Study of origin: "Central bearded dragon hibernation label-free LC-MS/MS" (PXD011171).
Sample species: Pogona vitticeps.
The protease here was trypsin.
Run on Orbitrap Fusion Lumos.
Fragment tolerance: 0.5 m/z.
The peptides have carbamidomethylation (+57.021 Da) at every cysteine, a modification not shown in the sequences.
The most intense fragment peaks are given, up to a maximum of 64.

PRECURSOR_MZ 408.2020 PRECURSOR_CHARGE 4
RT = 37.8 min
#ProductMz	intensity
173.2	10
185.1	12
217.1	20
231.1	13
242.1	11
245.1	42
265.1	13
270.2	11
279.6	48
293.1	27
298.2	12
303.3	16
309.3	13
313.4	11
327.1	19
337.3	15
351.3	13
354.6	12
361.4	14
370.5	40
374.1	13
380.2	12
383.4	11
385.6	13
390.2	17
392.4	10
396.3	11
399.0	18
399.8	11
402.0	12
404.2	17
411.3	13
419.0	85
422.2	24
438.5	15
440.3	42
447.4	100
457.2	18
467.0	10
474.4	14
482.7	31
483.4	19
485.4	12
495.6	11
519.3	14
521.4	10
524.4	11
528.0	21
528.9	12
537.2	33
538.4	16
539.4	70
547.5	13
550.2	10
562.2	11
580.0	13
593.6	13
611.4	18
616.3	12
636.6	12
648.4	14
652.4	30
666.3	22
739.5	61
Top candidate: DEYEEAGPSIVHRK
How sure: very high
Modifications: none | Monoisotopic mass: 1628.7794 Da | Error: -0.3 ppm | Matched intensity: 51% | From protein: Actin, aortic smooth muscle-like (LOC110073536, A0A6J0SU20) | Protein's organism: Pogona vitticeps
Fragment ions: a2 at 217.1; b2 at 245.1; y7+++ at 279.6; y2 at 303.3; y6++ at 370.5; y7++ at 419.0; y3 at 440.3; y8++ at 447.4; y9++ at 482.7; y4-H2O at 521.4; b4 at 537.2; b4 13C at 538.4; y4 at 539.4; y10++ at 547.5; y5 at 652.4; b5 at 666.3; y6 at 739.5